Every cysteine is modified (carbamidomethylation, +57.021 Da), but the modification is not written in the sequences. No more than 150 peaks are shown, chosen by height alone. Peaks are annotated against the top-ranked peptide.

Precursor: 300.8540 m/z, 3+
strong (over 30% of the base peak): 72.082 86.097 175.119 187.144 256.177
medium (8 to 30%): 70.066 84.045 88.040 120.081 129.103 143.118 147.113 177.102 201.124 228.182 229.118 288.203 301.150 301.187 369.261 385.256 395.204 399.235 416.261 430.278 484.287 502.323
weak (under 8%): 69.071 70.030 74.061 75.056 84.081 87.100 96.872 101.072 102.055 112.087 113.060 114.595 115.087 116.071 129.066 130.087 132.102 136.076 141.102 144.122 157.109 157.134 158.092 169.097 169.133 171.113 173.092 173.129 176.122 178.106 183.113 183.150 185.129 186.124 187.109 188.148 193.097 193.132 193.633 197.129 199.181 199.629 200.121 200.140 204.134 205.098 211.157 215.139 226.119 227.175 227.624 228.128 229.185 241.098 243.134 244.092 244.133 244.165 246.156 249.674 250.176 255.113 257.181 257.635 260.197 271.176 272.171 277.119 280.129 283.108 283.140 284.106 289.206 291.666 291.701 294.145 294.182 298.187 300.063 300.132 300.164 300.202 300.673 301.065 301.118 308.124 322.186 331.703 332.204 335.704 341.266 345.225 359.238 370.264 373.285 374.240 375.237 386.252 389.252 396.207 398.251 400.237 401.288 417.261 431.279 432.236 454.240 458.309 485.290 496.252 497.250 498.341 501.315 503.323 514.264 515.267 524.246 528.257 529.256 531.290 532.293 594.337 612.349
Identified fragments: 175.12 y1, 288.20 y2, 416.26 y3, 531.29 y4, 256.18 b2, 369.26 b3, 484.29 b4, 612.35 b5, 157.11 y1-H2O, 158.09 y1-NH3, 271.18 y2-NH3, 398.25 y3-H2O, 399.24 y3-NH3, 200.12 y3-NH3++, 514.26 y4-NH3, 257.64 y4-NH3++, 120.08 b2-NH3++, 594.34 b5-H2O, 228.18 a2, 341.27 a3, 201.12 int. LD-CO, 229.12 int. LD, 244.09 int. DQ, 72.08 Imm-V, 84.05 Imm-Q-NH3, 86.10 Imm-L/I, 88.04 Imm-D, 101.07 Imm-Q, 112.09 Imm-R-NH3, 87.10 Imm-L/I M+1, 176.12 y1 M+1, 229.19 a2 M+1, 257.18 b2 M+1, 289.21 y2 M+1, 370.26 b3 M+1, 400.24 y3-NH3 M+1, 417.26 y3 M+1, 485.29 b4 M+1, 515.27 y4-NH3 M+1, 532.29 y4 M+1
Proposed sequence: RVLDQIR with an M+1 precursor
ID confidence: moderate, 80%
Alternative assignments: IERELLK (very weak, 15%)
Precursor neutral mass: 899.540 Da (M+1 peak)

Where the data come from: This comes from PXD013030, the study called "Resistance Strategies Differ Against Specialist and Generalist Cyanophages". Sample conditions: organism: Synechococcus; treatment: cyanophage infection. Enzymatic digestion was performed using trypsin. The instrument in this experiment was Q Exactive; ions were fragmented by HCD.